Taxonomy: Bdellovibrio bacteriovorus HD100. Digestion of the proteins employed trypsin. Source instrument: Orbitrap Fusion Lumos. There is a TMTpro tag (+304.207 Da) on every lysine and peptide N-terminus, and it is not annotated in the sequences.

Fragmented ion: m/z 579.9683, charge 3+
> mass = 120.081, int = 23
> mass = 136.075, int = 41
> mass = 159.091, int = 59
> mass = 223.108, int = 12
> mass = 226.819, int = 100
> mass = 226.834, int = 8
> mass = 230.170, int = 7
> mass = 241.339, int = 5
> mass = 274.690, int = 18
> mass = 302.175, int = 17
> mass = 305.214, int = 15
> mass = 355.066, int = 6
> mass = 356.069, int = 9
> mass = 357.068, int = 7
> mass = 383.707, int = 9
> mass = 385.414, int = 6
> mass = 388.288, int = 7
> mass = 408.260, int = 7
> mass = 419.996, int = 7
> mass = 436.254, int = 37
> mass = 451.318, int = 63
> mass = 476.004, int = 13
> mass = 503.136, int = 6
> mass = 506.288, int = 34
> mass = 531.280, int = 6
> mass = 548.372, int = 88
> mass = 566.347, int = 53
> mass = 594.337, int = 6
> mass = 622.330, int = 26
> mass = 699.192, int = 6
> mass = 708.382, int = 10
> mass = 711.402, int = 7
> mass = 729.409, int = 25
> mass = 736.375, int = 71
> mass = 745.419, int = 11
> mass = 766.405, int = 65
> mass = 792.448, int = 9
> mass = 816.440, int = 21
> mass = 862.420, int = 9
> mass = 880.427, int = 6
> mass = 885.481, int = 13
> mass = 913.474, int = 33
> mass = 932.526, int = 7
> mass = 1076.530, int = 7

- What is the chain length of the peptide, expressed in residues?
  Number of residues: 8.

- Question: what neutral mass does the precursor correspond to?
  1736.883 Da, where the mass equals 3 times (m/z − 1.00728).

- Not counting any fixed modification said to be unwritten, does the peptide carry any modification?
  No modification to report.

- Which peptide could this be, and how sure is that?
  1. MWNWSYDK (99%)

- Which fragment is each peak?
  136.075 imm Y, 159.091 imm W, 305.214 intact tag, 408.260 a1, 436.254 b1, 451.318 y1, 566.347 y2, 594.337 a2, 622.330 b2, 708.382 a3, 711.402 y3-H2O, 729.409 y3, 736.375 b3, 816.440 y4
Another precursor seems to contribute: GSGPYFYLPK (3+, m/z 579.67): 506.288 b3, 548.372 y2, 766.405 b5, 913.474 b6, 1076.530 b7